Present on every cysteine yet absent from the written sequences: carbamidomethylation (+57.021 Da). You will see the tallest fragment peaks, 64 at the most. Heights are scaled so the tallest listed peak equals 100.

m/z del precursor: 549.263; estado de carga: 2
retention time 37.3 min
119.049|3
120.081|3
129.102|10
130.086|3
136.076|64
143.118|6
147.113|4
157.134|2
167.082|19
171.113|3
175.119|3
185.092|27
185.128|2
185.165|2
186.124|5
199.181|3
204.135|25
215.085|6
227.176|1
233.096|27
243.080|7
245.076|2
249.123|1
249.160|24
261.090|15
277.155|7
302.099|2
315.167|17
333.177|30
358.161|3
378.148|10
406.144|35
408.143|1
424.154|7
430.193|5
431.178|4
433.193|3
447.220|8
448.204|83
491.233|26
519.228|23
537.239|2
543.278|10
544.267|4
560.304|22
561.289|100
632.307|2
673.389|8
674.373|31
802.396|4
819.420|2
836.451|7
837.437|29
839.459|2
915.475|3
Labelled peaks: 147.113: y1 +K, 204.135: y2 +G, 333.177: y3 +E, 448.204: y4 +N(+0.98), 561.289: y5 +I, 674.373: y6 +I, 837.437: y7 +Y, 261.090: b2 +EM, 424.154: b3 +Y, 537.239: b4 +I, 129.102: y1-18, 130.086: y1-17, 186.124: y2-18, 315.167: y3-18, 430.193: y4-18, 431.178: y4-17, 543.278: y5-18, 544.267: y5-17, 819.420: y7-18, 243.080: b2-18, 406.144: b3-18, 519.228: b4-18, 632.307: b5-18, 233.096: a2, 199.181: internal II-28, 227.176: internal II, 245.076: internal N(+0.98)E, 249.160: internal YI-28, 277.155: internal YI, 302.099: internal N(+0.98)EG, 358.161: internal IN(+0.98)E, 136.076: imm. Y
Possible peptides: {"EMYIIN(+0.98)EGK": 0.99}
Modifications: deamidation on N6
Molecular formula: C48H76N10O17S
Theoretical neutral mass: 1096.5111 Da
Share of listed intensity explained: 78%
Protein: Cyclic nucleotide-gated channel alpha-3 (CNGA3, Q16281)
Protein positions: 518-526
Protein's organism: Homo sapiens
Observed mass: 1096.511 Da

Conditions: The sample comes from Homo sapiens. enzyme=trypsin. The fragments were produced by HCD.